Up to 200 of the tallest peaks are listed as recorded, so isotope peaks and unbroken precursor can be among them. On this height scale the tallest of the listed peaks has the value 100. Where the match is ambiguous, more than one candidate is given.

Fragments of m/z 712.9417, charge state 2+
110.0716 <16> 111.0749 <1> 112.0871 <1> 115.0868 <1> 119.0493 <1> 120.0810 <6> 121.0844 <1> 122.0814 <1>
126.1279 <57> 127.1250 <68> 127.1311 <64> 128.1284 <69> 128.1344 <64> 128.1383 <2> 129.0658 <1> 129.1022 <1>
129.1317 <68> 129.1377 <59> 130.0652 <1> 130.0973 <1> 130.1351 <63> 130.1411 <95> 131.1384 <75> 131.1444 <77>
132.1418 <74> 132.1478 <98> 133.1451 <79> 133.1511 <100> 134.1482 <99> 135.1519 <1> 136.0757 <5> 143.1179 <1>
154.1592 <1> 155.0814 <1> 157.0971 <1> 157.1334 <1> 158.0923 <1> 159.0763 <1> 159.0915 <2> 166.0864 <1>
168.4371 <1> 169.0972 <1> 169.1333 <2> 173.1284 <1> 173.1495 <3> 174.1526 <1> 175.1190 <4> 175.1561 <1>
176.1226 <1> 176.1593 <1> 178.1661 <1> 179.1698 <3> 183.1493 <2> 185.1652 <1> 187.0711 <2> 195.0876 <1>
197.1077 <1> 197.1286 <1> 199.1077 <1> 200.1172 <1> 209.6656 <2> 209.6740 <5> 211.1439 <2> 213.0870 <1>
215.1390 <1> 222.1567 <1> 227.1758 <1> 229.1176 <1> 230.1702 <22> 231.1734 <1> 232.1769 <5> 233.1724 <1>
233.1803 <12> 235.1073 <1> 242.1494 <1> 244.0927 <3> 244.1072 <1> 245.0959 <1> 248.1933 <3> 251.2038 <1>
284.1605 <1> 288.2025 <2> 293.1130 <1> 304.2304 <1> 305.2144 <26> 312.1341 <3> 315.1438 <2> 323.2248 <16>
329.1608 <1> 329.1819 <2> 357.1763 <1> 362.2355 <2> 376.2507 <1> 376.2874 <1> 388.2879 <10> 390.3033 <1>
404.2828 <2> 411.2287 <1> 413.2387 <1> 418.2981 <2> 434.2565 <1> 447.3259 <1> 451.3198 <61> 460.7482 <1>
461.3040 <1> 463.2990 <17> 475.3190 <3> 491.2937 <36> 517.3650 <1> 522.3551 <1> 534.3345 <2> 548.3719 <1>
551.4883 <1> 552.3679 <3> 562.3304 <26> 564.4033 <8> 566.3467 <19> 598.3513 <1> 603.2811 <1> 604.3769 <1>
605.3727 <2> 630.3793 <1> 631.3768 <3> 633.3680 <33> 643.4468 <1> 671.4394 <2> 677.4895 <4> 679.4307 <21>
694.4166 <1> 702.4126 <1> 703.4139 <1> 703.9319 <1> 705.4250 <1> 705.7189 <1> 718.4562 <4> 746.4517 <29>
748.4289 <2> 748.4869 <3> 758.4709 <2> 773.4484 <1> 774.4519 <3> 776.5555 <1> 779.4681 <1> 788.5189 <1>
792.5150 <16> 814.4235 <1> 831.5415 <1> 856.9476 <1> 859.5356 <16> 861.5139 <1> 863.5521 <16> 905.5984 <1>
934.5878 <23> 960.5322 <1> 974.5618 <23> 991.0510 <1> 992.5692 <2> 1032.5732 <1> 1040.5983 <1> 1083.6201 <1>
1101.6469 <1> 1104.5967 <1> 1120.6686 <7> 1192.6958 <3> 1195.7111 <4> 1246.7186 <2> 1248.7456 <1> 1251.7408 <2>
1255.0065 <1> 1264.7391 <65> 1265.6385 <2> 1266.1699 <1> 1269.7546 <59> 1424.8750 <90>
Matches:
  (+304.21)-WAALLDK(+304.21): 0.99
PTMs: a TMTpro tag on the N-terminus and a TMTpro tag on K7
Chemical formula: C55[13C]14H111N11[15N]4O16
Calculated mass: 1423.8684 Da
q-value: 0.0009
Source protein: Dystonin (DST, A0A9F5N2J8)
Organism: Python bivittatus
Assignments:
133.15  reporter
134.15  reporter
132.15  reporter
130.14  reporter
1424.88  p
133.15  reporter
131.14  reporter
131.14  reporter
132.14  reporter
128.13  reporter
129.13  reporter
127.13  reporter
127.13  reporter
128.13  reporter
130.14  reporter
451.32  y1
129.14  reporter
126.13  reporter
491.29  b1
633.37  b3
746.45  b4
305.21  cleaved tag
562.33  b2
934.59  y6
974.56  b6
679.43  y3
566.35  y2
463.30  a1
863.55  y5
792.52  y4
859.54  b5
718.46  a4
534.33  a2
605.37  a3
159.09  imm W
128.14  reporter
703.93  p-H2O^2
831.54  a5
413.24  internal ALLD
135.15  reporter
227.18  internal LL
229.12  internal LD

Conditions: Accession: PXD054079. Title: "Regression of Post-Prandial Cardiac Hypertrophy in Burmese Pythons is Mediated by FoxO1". Material from Python bivittatus was analysed. The sample: material: heart ventricle tissue; mixed: pooled feeding timepoints (TMT multiplex). Protease for the digest: trypsin. What were the spectra measured on? Q Exactive HF-X. The peak lists were processed by MaxQuant, which moves fragments of known charge to their 1+ m/z.